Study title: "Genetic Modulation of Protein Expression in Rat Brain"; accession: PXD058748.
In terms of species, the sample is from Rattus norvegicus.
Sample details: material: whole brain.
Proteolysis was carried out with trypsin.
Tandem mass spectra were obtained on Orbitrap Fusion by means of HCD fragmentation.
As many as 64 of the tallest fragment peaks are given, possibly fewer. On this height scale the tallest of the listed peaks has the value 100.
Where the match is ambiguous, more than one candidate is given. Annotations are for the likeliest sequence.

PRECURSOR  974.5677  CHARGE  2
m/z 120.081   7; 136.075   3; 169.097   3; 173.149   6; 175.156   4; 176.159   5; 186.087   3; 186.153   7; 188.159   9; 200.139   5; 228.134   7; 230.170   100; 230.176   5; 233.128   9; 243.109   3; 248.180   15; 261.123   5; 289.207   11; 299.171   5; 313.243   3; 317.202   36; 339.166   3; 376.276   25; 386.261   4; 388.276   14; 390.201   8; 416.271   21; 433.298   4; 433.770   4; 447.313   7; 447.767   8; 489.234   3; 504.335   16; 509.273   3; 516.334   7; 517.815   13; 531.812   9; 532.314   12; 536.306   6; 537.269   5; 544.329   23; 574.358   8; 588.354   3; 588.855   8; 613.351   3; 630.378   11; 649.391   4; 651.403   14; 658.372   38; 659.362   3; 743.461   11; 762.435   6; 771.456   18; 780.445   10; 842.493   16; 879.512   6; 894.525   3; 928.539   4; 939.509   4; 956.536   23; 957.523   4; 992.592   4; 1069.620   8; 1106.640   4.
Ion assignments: 376.28 [y1 +K[+229.1629]], 447.31 [y2 +A], 504.34 [y3 +G], 651.40 [y4 +F], 780.45 [y5 +E], 879.51 [y6 +V], 992.59 [y7 +L], 1106.64 [y8 +N], 317.20 [b1 +[+229.1629]-S], 416.27 [b2 +V], 544.33 [b3 +Q], 658.37 [b4 +N], 771.46 [b5 +L], 842.49 [b6 +A], 956.54 [b7 +N], 1069.62 [b8 +L], 762.44 [y5-H2O], 939.51 [b7-NH3], 289.21 [a1], 388.28 [a2], 516.33 [a3], 630.38 [a4], 743.46 [a5], 928.54 [a7], 186.09 [internal AN], 200.14 [internal VQ-CO], 228.13 [internal VQ], 243.11 [internal QN], 299.17 [internal NLA], 120.08 [imm(F)], 230.17 [whole tag]
Top candidate: [+229.1629]-SVQNLANLVEFGAK[+229.1629] - 99%
Error: +0.7 ppm
Intensity explained: 71%
Cleavages seen: 13 of 13
Neutral mass: 1947.121 Da
Residues whose order the peaks leave open: none